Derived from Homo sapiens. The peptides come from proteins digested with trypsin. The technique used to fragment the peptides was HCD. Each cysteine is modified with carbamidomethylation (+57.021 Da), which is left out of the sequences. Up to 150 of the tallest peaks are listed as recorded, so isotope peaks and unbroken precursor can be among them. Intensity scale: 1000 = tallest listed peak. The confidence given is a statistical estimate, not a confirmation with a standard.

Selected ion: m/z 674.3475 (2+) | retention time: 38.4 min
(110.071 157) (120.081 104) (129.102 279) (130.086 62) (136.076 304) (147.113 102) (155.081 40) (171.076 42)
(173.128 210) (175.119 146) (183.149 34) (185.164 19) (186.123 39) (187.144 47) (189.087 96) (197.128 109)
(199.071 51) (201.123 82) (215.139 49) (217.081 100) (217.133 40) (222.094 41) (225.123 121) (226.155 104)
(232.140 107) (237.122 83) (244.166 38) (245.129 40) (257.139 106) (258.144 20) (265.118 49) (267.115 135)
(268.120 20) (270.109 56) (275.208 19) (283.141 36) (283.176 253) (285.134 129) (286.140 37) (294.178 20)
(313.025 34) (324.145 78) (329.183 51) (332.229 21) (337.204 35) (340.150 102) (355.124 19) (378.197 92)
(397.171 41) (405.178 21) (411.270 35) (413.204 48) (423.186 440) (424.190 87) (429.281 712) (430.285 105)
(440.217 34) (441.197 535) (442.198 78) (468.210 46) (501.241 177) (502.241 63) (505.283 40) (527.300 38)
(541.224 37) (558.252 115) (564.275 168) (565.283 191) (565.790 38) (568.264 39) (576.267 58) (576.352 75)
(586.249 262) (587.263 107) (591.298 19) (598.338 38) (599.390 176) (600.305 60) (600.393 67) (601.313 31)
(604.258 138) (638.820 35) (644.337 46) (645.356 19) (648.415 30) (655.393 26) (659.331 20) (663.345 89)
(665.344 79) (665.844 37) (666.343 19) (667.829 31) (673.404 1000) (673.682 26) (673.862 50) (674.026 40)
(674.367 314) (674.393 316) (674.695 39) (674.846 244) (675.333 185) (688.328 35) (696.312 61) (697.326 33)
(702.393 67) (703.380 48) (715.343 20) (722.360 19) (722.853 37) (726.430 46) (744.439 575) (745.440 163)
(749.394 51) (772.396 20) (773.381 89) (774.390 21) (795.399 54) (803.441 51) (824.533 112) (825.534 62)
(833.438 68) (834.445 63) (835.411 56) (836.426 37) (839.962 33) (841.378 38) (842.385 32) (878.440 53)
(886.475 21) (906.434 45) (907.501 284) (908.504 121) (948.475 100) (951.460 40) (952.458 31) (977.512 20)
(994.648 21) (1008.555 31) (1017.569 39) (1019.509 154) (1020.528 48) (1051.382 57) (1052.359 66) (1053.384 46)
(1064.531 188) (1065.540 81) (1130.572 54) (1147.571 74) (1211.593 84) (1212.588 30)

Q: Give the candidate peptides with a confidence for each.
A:
1) [Gln->pyro-Glu]-QLDTYAPFPGKK 99%

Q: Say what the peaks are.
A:
Imm-F: 120.081
y1-H2O: 129.102
y1-NH3: 130.086
Imm-Y: 136.076
y1: 147.113
a2: 197.128
b2: 225.123
y2: 275.208
internal-PGK: 283.176
y3: 332.229
y6(2+): 337.204
b3: 340.150
y4-H2O: 411.270
a4: 413.204
b4-H2O: 423.186
b4-H2O M+1: 424.190
y4: 429.281
y4 M+1: 430.285
b4: 441.197
b4 M+1: 442.198
internal-PFPGK: 527.300
a5: 576.267
y5: 576.352
b5-H2O: 586.249
b5: 604.258
parent-H2O(2+): 665.344
parent-H2O(2+) M+1: 665.844
parent-H2O(2+) M+2: 666.343
y7: 744.439
y7 M+1: 745.440
y8: 907.501
y8 M+1: 908.504
y9: 1008.555

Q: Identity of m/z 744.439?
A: m/z 744.439, ion y7, the last 7 residues (APFPGKK), charge 1+.

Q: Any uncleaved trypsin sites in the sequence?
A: Yes, 1: after K11.

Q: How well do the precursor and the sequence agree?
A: With a calculated m/z of 674.3508, the error comes to -4.9 ppm.

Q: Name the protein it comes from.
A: Nuclear pore complex protein Nup205 (NUP205, Q92621), residues 829 to 840.